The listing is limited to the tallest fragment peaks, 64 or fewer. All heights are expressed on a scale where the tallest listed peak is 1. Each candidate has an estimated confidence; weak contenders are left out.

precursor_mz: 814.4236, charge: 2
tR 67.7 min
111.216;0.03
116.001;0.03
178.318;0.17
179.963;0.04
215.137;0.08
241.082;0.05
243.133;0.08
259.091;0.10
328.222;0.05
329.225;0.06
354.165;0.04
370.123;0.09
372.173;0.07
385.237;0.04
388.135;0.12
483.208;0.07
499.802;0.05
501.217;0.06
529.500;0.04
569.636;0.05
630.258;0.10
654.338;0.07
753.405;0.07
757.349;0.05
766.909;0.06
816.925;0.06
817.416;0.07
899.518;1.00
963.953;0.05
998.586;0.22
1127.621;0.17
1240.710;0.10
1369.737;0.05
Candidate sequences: {"EEELEVPEGVTVAVK": 0.90}
Molecular formula: C71H118N16O27
Bond coverage: 5 of 14
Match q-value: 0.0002
Order not fixed by the main ion series: P7-K15
Annotation:
mz,ion
215.137,internal EL-CO
241.082,b2-H2O
243.133,internal EL
259.091,b2
354.165,internal EEL-H2O
370.123,b3-H2O
372.173,internal EEL
388.135,b3
483.208,b4-H2O
499.802,y10^2+
501.217,b4
630.258,b5
899.518,y9
998.586,y10
1127.621,y11
1240.710,y12
1369.737,y13

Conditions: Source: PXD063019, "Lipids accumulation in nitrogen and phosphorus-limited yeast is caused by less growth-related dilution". The study's record names Yarrowia lipolytica and Rhodotorula toruloides. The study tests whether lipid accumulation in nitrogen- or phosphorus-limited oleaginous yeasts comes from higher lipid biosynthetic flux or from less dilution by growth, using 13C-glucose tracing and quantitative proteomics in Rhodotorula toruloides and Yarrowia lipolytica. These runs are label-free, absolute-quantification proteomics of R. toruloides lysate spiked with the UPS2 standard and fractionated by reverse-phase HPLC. Recorded for this sample: strain: IFO0880; material: cells; method: label-free data-dependent acquisition, Orbitrap Fusion Lumos. The proteins underwent trypsin digestion. Precursor fragmentation: HCD.